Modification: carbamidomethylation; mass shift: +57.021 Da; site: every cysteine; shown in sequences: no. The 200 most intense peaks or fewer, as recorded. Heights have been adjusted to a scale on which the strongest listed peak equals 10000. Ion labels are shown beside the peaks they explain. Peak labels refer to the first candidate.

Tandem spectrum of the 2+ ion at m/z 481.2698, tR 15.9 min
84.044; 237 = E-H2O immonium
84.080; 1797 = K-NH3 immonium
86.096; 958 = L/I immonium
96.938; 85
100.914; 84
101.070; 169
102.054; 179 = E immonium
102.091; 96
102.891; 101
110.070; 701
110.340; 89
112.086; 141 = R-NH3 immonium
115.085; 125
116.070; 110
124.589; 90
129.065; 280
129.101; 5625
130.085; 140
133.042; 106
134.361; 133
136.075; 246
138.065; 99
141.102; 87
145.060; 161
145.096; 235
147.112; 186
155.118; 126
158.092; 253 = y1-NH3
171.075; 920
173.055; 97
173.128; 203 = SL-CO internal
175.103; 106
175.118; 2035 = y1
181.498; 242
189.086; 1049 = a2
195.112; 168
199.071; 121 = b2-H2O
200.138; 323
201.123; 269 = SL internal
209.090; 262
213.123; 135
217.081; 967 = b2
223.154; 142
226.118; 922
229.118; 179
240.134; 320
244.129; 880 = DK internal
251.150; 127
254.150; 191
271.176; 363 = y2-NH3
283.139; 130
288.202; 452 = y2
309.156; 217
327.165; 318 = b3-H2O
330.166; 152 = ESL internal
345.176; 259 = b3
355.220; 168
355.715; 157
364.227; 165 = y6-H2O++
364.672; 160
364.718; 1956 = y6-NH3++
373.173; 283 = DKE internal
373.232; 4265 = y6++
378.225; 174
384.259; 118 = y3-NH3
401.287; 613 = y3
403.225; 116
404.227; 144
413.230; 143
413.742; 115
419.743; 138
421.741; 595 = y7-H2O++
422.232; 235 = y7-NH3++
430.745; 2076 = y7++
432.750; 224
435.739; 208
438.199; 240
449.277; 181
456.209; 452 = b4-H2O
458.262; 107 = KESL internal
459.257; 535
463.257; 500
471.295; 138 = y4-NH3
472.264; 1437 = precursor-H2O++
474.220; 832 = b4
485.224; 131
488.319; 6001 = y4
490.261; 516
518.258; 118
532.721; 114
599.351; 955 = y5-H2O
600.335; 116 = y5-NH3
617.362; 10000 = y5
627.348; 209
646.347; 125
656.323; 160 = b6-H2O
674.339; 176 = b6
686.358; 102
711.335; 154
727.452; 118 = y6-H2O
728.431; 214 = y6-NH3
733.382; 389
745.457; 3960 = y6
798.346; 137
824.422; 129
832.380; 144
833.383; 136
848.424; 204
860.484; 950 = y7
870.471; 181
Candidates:
* TDKESLLR (confidence 0.99)
Monoisotopic mass: 960.5240 Da | Precursor mass error: +1.1 ppm | Explained intensity: 70% | Cleavages seen: 7 of 7 | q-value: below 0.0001 | Protein: non-specific serine/threonine protein kinase (CDPK1, A0A125YH30) | Measured neutral mass: 960.525 Da | Order taken from the database: none

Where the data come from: The analysed material came from Toxoplasma gondii ME49. Sample conditions: strain: ME49; extract: in-gel tryptic digest. Digestion protease: trypsin. Instrument: Orbitrap Eclipse.